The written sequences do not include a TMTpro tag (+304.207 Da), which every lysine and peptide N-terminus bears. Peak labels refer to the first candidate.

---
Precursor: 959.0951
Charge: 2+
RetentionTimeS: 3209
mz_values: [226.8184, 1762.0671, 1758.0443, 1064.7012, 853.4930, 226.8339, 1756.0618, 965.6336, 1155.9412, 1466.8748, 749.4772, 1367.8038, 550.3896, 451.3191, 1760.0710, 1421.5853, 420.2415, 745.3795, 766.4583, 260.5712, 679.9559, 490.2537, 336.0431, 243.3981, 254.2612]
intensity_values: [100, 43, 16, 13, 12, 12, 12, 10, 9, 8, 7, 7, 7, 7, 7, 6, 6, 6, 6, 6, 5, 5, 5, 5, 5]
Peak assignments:
451.3191 → y1
550.3896 → y2
766.4583 → y4
853.4930 → y5
749.4772 → y8^2
420.2415 → b1
965.6336 → b3
1064.7012 → b4
1367.8038 → b7
1466.8748 → b8
Sequences that fit:
1. DKLVSSEVK, 0.99
Elemental formula: C67[13C]21H152N14[15N]6O25
Calculated mass: 1916.1764 Da
Error: -0.4 ppm
Measured neutral mass: 1916.176 Da
Residues the ladder does not order: K2-L3, S6-E7

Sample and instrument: Cleavage enzyme: trypsin. Tandem mass spectra were obtained on Orbitrap Fusion Lumos.